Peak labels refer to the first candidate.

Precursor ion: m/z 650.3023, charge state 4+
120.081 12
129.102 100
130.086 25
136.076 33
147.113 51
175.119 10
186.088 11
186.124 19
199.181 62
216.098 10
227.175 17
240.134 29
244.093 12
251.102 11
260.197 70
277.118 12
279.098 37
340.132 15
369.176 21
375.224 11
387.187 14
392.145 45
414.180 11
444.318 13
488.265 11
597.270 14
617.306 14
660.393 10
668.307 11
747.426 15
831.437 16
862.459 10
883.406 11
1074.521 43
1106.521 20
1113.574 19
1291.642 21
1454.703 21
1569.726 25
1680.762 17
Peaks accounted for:
ion	m/z
y1+	147.113
y2+	260.197
y4+	444.318
y6+	660.393
y7+	747.426
y8+	862.459
y10+	1106.521
y12+	1291.642
y13+	1454.703
y14+	1569.726
b3+	387.187
y1-H2O+	129.102
y1-NH3+	130.086
y15-NH3+	1680.762
b2-H2O+	240.134
b3-H2O+	369.176
b5-H2O+	597.270
b6-H2O+	668.307
b8-H2O+	883.406
AN internal	186.088
GK internal	186.124
LL-CO internal	199.181
NT internal	216.098
LL internal	227.175
QD internal	244.093
DY-CO internal	251.102
DY internal	279.098
PMAN internal	414.180
imm Y	136.076
Peptide candidates:
  EKEPMANTQDYGKDEDSSEALLK (0.99)
Formula: C108H172N28O44S
Theoretical neutral mass: 2597.1803 Da
Error: -0.1 ppm
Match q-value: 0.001
Source protein: Spectrin alpha chain isoform X1 (LOC118262349, A0A9R0DVP7)
Residues: 912-934
Observed mass: 2597.180 Da
Residues whose order the peaks leave open: E1-E3, P4-Q9, G12-K13, D14-E15, S18-E19, A20-L21

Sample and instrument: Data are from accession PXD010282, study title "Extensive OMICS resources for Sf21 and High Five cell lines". Species listed for the study: Spodoptera frugiperda and Trichoplusia ni. Sample conditions: strain: Sf21; material: cells; extract: tryptic peptides, high pH reversed-phase prefractionated; method: MaxQuant Andromeda peak list, HCD FTMS. Proteolytic enzyme: trypsin. Where isotope peaks gave a fragment's charge, it was converted to its singly charged m/z.